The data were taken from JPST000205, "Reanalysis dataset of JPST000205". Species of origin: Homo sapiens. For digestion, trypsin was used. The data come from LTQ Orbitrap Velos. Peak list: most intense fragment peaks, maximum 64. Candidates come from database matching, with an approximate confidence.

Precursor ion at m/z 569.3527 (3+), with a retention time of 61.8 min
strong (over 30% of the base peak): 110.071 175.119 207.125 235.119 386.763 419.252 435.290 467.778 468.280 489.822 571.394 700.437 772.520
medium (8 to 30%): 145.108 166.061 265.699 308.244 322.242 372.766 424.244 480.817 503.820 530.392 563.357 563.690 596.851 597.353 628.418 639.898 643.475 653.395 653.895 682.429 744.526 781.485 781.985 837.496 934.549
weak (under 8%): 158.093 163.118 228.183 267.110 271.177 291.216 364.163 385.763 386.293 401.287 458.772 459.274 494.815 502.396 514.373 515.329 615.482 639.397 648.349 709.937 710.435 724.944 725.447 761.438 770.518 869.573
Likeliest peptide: (itraq4)-LK(itraq4)LEPHEGLLLR
Match confidence: confident, 99%
PTMs: an iTRAQ 4-plex tag on the N-terminus and an iTRAQ 4-plex tag on K2
Elemental formula: C73[13C]6H136N20[15N]2O19
Mass error: -7.7 ppm
Intensity explained: 80%
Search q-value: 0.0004
Neutral mass: 1705.036 Da
Residues the ladder does not order: none
Identified fragments: imm(H) at 110.071 | cleaved tag at 145.108 | y1-NH3 at 158.093 | y1 at 175.119 | PH-CO internal at 207.125 | PH internal at 235.119 | b2++ at 265.699 | HE internal at 267.110 | y2-NH3 at 271.177 | b3++ at 322.242 | EPH internal at 364.163 | K(itraq4)L internal at 386.293 | b4++ at 386.763 | y3 at 401.287 | y7++ at 419.252 | b5++ at 435.290 | y8-H2O++ at 458.772 | y8-H2O++ M+1 at 459.274 | y8++ at 467.778 | y8++ M+1 at 468.280 | b6-H2O++ at 494.815 | a2 at 502.396 | b6++ at 503.820 | y4 at 514.373 | K(itraq4)LE internal at 515.329 | b2 at 530.392 | precursor-H2O+++ at 563.357 | y5 at 571.394 | b8++ at 596.851 | b8++ M+1 at 597.353 | a3 at 615.482 | b3 at 643.475 | b9++ at 653.395 | b9++ M+1 at 653.895 | y6-H2O at 682.429 | y6 at 700.437 | b10++ at 709.937 | y11++ at 724.944 | a4 at 744.526 | b4 at 772.520 | y7 at 837.496 | b5 at 869.573 | y8 at 934.549